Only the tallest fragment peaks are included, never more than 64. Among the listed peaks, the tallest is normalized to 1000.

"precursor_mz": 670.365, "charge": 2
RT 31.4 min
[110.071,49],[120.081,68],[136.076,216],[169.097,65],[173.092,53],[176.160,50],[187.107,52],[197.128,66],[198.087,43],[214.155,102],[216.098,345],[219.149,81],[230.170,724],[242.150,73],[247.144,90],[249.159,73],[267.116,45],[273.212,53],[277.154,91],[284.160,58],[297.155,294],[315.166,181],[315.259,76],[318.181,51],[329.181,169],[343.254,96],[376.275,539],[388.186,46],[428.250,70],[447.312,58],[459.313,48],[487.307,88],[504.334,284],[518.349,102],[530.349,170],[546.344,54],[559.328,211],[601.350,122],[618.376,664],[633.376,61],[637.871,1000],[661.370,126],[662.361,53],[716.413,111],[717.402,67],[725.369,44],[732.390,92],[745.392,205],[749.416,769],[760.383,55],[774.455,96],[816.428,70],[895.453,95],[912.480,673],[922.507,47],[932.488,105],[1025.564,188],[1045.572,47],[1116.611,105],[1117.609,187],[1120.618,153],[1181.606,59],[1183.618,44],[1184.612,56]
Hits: {"VSQLYMNQK[TMT6plex]": "confident, 99%"}
Calculated mass: 1338.7169 Da
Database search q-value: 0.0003
Organism: Mus musculus
Measured neutral mass: 1338.715 Da
Interpreted peaks:
376.275  y(1)
504.334  y(2)
618.376  y(3)
749.416  y(4)
912.480  y(5)
1025.564  y(6)
187.107  b(2)
315.166  b(3)
428.250  b(4)
487.307  y(2)-NH3
601.350  y(3)-NH3
732.390  y(4)-NH3
895.453  y(5)-NH3
169.097  b(2)-H2O
297.155  b(3)-H2O
198.087  int(SQ-H2O)
214.155  int(QL-CO)
216.098  int(SQ)
242.150  int(QL)
249.159  int(LY-CO)
277.154  int(LY)
329.181  int(SQL)
136.076  Imm-Y
230.170  tag ion

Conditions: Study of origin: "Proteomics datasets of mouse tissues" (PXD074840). Taxonomy: Mus musculus. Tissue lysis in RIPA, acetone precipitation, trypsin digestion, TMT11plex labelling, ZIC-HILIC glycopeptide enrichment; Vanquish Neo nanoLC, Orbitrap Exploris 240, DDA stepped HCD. Sample details: strain: C57BL/6N; sex: male and female mixed in TMT set. Enzyme used for proteolysis: trypsin. The spectra come from Orbitrap Exploris 240, and fragmentation was by HCD.